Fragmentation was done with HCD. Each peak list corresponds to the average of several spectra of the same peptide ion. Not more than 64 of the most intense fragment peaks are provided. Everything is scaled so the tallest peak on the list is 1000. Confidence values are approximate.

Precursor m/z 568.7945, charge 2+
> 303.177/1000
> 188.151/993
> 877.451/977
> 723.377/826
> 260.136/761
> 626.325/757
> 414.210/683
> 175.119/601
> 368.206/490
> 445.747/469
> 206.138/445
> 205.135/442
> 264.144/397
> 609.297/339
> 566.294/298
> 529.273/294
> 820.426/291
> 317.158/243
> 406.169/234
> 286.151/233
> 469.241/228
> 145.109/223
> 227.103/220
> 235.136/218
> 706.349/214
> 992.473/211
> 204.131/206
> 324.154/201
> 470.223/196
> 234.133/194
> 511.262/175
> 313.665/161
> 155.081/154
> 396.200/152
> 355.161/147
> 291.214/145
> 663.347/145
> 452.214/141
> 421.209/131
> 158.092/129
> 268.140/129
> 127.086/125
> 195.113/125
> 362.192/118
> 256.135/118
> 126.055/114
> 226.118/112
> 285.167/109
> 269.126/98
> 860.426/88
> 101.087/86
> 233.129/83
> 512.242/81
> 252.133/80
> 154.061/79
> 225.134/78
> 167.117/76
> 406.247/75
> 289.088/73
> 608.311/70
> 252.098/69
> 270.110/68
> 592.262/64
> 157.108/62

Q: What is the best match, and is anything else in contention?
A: (+144.10)-DGPPPPEQR, probability 99%

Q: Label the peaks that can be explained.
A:
  175.119 y1
  303.177 y2
  529.273 y4
  626.325 y5
  313.665 y5(2+)
  723.377 y6
  362.192 y6(2+)
  820.426 y7
  877.451 y8
  260.136 b1
  317.158 b2
  414.210 b3
  511.262 b4
  608.311 b5
  157.108 y1-H2O
  158.092 y1-NH3
  285.167 y2-H2O
  286.151 y2-NH3
  512.242 y4-NH3
  256.135 y4-H2O(2+)
  609.297 y5-NH3
  706.349 y6-NH3
  860.426 y8-NH3
  396.200 b3-H2O
  127.086 int GP-CO
  155.081 int GP
  167.117 int PP-CO
  195.113 int PP
  227.103 int PE
  252.133 int GPP
  324.154 int PPE
  355.161 int PEQ
  421.209 int PPPE
  452.214 int PPEQ
  145.109 tag ion

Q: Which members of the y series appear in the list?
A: y1, y2, y4, y5, y6, y7 and y8.